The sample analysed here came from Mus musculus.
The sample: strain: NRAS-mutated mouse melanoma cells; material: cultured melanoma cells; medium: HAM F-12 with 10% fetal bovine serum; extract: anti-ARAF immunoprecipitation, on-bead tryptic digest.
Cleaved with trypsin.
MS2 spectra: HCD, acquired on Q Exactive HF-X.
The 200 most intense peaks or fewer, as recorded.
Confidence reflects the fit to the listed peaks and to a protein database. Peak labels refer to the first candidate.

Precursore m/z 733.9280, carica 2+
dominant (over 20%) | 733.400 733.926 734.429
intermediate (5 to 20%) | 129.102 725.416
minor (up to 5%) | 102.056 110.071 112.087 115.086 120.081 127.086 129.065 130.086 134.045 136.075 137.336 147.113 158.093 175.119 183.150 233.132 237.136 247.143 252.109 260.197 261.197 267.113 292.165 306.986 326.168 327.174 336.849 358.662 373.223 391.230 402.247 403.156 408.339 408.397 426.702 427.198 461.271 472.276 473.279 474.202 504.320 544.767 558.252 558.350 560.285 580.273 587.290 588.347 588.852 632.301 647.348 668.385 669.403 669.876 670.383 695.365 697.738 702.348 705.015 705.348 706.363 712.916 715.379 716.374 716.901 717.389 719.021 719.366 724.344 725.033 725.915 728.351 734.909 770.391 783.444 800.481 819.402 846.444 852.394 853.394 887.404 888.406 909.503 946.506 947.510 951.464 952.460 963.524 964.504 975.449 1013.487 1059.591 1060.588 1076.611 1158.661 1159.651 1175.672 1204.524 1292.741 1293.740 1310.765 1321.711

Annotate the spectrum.
175.119 -> y1 +R | 402.247 -> y3 +VQ | 558.350 -> y4 +R | 800.481 -> y6 +IE | 963.524 -> y7 +Y | 1076.611 -> y8 +I | 1175.672 -> y9 +V | 588.347 -> y9(2+) | 669.876 -> y10(2+) +Y | 292.165 -> b2 +KY | 391.230 -> b3 +V | 504.320 -> b4 +I | 909.503 -> b7 +YIE | 1292.741 -> b10 +RVQ | 158.093 -> y1-NH3 | 783.444 -> y6-NH3 | 946.506 -> y7-NH3 | 1059.591 -> y8-NH3 | 1158.661 -> y9-NH3 | 1321.711 -> y10-NH3 | 373.223 -> b3-H2O | 725.416 -> p-NH3(2+) | 733.926 -> p(2+) | 112.087 -> imm(R-NH3) | 136.075 -> imm(Y) | 588.852 -> y9(2+) isotope | 670.383 -> y10(2+) isotope | 725.915 -> p-NH3(2+) isotope | 734.429 -> p(2+) isotope | 947.510 -> y7-NH3 isotope | 1060.588 -> y8-NH3 isotope | 1293.740 -> b10 isotope

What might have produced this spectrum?
KYVIYIERVQR [0.99]

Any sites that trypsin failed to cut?
No cut occurred after K1 and R8, so the count is 2.

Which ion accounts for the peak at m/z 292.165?
The m/z 292.165 peak is b2, meaning the first 2 residues (KY), charge 1+.

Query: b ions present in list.
b2, b3, b4, b7 and b10.

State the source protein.
Large ribosomal subunit protein uL24 (Rpl26, P61255), residues 77 to 87; the same sequence is also encoded elsewhere (other genes: 1).